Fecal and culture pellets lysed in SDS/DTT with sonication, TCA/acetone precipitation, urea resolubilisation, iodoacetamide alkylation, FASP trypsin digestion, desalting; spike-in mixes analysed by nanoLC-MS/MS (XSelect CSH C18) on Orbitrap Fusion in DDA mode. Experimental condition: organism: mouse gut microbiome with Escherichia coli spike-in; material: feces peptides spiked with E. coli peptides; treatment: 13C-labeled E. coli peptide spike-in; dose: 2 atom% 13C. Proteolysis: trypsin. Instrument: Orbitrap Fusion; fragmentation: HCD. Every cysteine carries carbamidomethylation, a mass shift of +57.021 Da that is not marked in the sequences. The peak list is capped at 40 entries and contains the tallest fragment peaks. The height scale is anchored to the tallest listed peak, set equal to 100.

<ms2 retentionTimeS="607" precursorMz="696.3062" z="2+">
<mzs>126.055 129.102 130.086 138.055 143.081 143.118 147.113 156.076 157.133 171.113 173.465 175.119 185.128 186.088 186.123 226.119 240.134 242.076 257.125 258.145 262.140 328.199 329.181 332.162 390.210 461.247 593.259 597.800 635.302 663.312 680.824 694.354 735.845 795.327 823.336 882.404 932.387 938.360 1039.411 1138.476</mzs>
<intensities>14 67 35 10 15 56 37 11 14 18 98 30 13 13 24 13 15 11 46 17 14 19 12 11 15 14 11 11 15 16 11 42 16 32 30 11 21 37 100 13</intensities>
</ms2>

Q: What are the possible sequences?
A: GIASMHCSANTDK
Estimated confidence: probable
Competing matches: GISAMHCSANTDK [outside chance]
These differ by one swap of neighbours.

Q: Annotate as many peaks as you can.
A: y1-18 = 129.102, a2 = 143.118, y1 = 147.113, y1-17 = 130.086, y7 = 795.327, y8 = 932.387, b2 = 171.113, y6 = 635.302, y2 = 262.140, b4 = 329.181

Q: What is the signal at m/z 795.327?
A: m/z 795.327 corresponds to y7, i.e. the last 7 residues (CSANTDK), charge 1+.

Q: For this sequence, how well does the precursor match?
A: We calculate m/z 696.3057, so the error is +0.7 ppm.